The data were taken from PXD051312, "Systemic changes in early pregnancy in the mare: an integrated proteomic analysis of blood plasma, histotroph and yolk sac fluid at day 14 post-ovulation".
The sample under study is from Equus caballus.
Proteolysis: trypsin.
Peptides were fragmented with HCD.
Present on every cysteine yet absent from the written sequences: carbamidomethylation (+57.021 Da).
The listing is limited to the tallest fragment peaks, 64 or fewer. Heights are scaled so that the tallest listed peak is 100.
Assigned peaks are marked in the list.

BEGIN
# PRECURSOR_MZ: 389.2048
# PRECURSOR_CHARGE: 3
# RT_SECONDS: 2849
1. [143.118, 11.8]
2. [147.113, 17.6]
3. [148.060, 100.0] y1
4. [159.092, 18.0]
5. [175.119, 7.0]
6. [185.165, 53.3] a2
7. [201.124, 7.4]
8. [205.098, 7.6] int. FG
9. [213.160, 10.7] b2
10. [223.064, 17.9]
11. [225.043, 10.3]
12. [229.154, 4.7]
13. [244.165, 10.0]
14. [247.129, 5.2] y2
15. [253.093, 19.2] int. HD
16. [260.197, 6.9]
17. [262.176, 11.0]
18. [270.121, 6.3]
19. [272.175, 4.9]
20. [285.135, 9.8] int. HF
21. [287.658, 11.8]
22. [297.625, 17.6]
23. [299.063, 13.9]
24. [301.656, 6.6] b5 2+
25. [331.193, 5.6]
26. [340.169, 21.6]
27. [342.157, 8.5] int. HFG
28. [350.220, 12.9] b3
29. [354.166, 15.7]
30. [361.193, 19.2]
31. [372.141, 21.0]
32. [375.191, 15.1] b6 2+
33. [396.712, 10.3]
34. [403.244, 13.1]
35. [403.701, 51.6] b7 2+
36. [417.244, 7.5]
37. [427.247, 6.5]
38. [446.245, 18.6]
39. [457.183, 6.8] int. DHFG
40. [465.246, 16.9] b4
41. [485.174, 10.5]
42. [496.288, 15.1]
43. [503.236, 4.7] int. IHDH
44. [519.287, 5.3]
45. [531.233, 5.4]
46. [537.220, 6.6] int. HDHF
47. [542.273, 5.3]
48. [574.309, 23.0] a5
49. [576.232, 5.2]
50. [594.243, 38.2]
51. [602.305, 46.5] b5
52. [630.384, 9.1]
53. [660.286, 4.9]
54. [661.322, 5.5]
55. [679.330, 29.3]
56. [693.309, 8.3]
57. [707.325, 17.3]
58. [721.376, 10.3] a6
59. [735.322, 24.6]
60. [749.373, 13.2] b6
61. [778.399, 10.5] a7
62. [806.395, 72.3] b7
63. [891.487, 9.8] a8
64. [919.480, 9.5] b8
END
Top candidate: VIHDHFGIVE
Estimated confidence: near certain, 99%
Could also be: none close
Elemental formula: C54H80N14O15
Monoisotopic mass: 1164.5928 Da
Intensity explained: 51%
Bonds covered: 8 of 9
Precursor neutral mass: 1164.593 Da
Specificity: one end was not made by the enzyme